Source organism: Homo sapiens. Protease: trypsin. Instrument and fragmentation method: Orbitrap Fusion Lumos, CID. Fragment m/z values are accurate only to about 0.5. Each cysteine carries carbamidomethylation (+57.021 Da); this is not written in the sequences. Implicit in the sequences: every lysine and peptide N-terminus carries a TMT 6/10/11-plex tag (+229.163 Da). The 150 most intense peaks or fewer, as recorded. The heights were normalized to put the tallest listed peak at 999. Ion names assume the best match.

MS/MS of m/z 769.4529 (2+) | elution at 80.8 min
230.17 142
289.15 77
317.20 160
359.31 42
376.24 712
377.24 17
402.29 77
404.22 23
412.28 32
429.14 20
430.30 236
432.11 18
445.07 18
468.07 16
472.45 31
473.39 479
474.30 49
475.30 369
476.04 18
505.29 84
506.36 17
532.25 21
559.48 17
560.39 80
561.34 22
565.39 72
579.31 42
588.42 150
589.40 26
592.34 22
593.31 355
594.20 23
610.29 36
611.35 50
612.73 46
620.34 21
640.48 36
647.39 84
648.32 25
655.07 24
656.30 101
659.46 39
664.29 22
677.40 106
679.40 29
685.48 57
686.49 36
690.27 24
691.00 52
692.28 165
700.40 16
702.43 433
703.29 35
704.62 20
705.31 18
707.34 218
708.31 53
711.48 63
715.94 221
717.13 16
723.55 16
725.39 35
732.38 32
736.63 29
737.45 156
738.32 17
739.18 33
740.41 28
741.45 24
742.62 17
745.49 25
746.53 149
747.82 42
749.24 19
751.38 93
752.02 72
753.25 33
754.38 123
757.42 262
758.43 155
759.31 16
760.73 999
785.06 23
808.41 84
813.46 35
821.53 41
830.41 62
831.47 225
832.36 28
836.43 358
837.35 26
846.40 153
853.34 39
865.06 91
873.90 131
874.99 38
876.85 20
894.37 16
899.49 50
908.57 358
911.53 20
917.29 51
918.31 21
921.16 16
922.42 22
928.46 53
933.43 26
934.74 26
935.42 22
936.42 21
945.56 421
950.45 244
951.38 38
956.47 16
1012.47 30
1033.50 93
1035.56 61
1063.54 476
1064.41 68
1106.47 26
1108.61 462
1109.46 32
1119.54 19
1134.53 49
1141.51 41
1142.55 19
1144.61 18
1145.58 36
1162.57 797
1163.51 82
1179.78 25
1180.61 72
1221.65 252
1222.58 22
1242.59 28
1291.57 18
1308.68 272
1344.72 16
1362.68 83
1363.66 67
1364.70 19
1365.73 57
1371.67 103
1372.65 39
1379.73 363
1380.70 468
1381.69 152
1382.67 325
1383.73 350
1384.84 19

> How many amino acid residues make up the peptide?
Residue count: 9.

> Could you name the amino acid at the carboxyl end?
That is lysine (K).

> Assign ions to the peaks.
376.24 [y1] | 475.30 [y2] | 588.42 [y3] | 702.43 [y4] | 831.47 [y5] | 945.56 [y6] | 473.39 [y6^2] | 1108.61 [y7] | 1221.65 [y8] | 317.20 [b1] | 430.30 [b2] | 593.31 [b3] | 707.34 [b4] | 836.43 [b5] | 950.45 [b6] | 1063.54 [b7] | 1162.57 [b8] | 359.31 [y1-NH3] | 685.48 [y4-NH3] | 813.46 [y5-H2O] | 928.46 [y6-NH3] | 412.28 [b2-H2O] | 690.27 [b4-NH3] | 933.43 [b6-NH3] | 1144.61 [b8-H2O] | 1145.58 [b8-NH3] | 289.15 [a1] | 402.29 [a2] | 565.39 [a3] | 679.40 [a4] | 808.41 [a5] | 922.42 [a6] | 1035.56 [a7] | 760.73 [p-H2O^2] | 377.24 [y1 M+1] | 589.40 [y3 M+1] | 594.20 [b3 M+1] | 703.29 [y4 M+1] | 708.31 [b4 M+1] | 832.36 [y5 M+1] | 837.35 [b5 M+1] | 951.38 [b6 M+1] | 1064.41 [b7 M+1] | 1109.46 [y7 M+1] | 1163.51 [b8 M+1] | 1222.58 [y8 M+1]

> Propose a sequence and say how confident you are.
SLYNENLVK (confidence 0.99)

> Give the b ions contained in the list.
b1, b2, b3, b4, b5, b6, b7 and b8.

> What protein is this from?
eIF5-mimic protein 2 (BZW1, Q7L1Q6), residues 170 to 178.

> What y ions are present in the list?
y1, y2, y3, y4, y5, y6, y7 and y8.